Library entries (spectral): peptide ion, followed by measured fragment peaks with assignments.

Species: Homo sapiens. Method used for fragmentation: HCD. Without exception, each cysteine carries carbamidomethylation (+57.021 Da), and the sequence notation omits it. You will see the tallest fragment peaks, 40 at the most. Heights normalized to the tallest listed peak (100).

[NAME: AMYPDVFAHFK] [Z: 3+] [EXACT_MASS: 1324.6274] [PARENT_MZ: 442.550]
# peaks
	104.053=12 [imm M]
	110.071=29 [imm H]
	119.049=7
	120.081=28 [imm F]
	127.087=99
	129.102=16 [y1-H2O]
	130.065=6
	130.086=15 [y1-NH3]
	136.076=100 [imm Y]
	147.113=18 [y1]
	159.092=10
	166.061=5
	175.090=54 [a2]
	185.092=17 [internal-PD-CO]
	201.124=10
	203.085=20 [b2]
	213.087=42 [internal-PD]
	222.094=7
	233.128=7
	235.119=12
	248.160=5
	257.139=6 [internal-HF-CO]
	267.116=17
	285.134=8 [internal-HF]
	294.181=16 [y2]
	312.154=12 [internal-PDV]
	356.170=13 [internal-FAH]
	376.148=7 [internal-YPD]
	431.239=17 [y3]
	480.750=43 [y8++]
	502.275=17 [y4]
	548.840=7
	562.281=6 [y9++]
	570.269=6
	639.323=5
	649.347=27 [y5]
	667.318=7 [internal-PDVFAH]
	748.413=24 [y6]
	863.438=30 [y7]
	960.492=13 [y8]
//
ID confidence: 99%

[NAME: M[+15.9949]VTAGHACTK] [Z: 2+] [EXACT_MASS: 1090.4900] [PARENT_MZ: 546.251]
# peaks
	110.071=16 [imm H]
	113.107=20
	127.086=10
	129.102=48 [y1-H2O]
	130.087=16 [y1-NH3]
	141.102=5
	147.113=25 [y1]
	155.118=38
	165.117=8
	175.119=20
	183.113=11 [b2-CH4SO]
	207.112=8
	219.116=100 [a2]
	221.817=5
	221.843=12
	226.118=16
	247.111=25 [b2]
	248.159=10 [y2]
	284.160=4 [b3-CH4SO]
	298.158=9
	320.201=11
	337.156=5 [y6++]
	348.157=5 [b3]
	396.225=5
	408.190=14 [y3]
	423.199=11 [y8++]
	479.227=20 [y4]
	502.332=11
	508.266=10
	509.310=27
	514.257=8
	527.296=9
	528.399=7
	598.244=5
	616.287=9 [y5]
	673.309=27 [y6]
	744.341=26 [y7]
	827.381=7 [y8-H2O]
	845.391=54 [y8]
	954.443=5
//
ID confidence: 99%

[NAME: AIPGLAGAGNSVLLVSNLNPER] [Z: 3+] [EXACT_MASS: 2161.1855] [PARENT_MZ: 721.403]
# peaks
	155.081=10 [internal-PG]
	157.134=14 [a2]
	175.119=19 [y1]
	185.129=6 [b2]
	185.165=5
	202.082=6 [internal-NS]
	268.165=14 [internal-IPG]
	339.203=15 [b4]
	354.176=12
	363.183=9 [y6-NH3++]
	384.188=12 [y3-NH3]
	401.214=37 [y3]
	403.711=8
	412.717=8
	467.264=9 [internal-PGLAGA]
	469.260=6
	498.228=9 [y4-NH3]
	515.258=37 [y4]
	628.341=23 [y5]
	638.327=9
	707.346=17
	708.338=9
	725.356=18 [y6-NH3]
	742.383=30 [y6]
	806.419=13
	807.407=10
	812.389=8 [y7-NH3]
	824.428=29
	829.417=100 [y7]
	910.483=6 [y8-H2O]
	911.461=8 [y8-NH3]
	919.509=9
	920.489=8
	928.486=56 [y8]
	937.513=39
	1024.550=6 [y9-NH3]
	1041.574=28 [y9]
	1050.598=17
	1121.637=7 [b13]
	1154.654=26 [y10]
//
ID confidence: 99%

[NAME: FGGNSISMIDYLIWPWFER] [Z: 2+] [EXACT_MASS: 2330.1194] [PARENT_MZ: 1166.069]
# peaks
	120.081=8 [imm F]
	175.119=2 [y1]
	197.932=1
	218.138=1
	289.846=2
	304.163=3 [y2]
	320.004=2
	333.758=2
	376.162=4 [b4]
	418.182=2
	444.226=2
	451.229=4 [y3]
	513.248=3
	531.257=3
	541.249=2
	548.284=2 [a6]
	558.268=4 [b6-H2O]
	559.257=2 [b6-NH3]
	576.277=2 [b6]
	577.286=2
	637.311=2 [y4]
	644.624=2
	715.283=2
	734.363=100 [y5]
	777.318=3 [b8-NH3]
	889.436=2 [b9-H2O]
	890.421=5 [b9-NH3]
	920.443=73 [y6]
	1033.534=20 [y7]
	1146.616=11 [y8]
	1158.048=2
	1309.676=4 [y9]
	1310.636=2
	1424.720=12 [y10]
	1425.704=7
	1537.794=4 [y11]
	1539.764=3
	1580.728=4 [b14-NH3]
	1755.862=8 [y13]
	1955.884=3
//
ID confidence: 99%

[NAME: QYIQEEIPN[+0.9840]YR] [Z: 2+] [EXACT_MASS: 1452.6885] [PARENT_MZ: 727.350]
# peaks
	136.076=8 [imm Y]
	173.128=11
	175.119=9 [y1]
	201.123=6
	202.086=4
	242.149=6 [internal-IQ]
	246.123=12
	247.107=16
	258.108=7 [internal-QE]
	264.134=24 [a2]
	274.118=15 [b2-H2O]
	292.129=14 [b2]
	316.150=7
	321.155=4 [y2-NH3]
	338.182=100 [y2]
	360.192=4
	387.151=6 [internal-QEE]
	387.203=5 [b3-H2O]
	388.187=7 [b3-NH3]
	405.213=11 [b3]
	515.264=4 [b4-H2O]
	516.245=6 [b4-NH3]
	533.234=6 [y4-NH3]
	550.262=35 [y4]
	645.290=5 [b5-NH3]
	663.347=15 [y5]
	718.346=9 [p-H2O++]
	773.346=6 [b6-H2O]
	792.388=16 [y6]
	886.428=4 [b7-H2O]
	921.430=24 [y7]
	1022.558=6
	1023.561=9
	1031.479=6 [y8-H2O]
	1032.468=12 [y8-NH3]
	1049.489=23 [y8]
	1098.508=6 [b9-H2O]
	1162.573=21 [y9]
	1251.674=4
	1252.672=8
//
ID confidence: 99%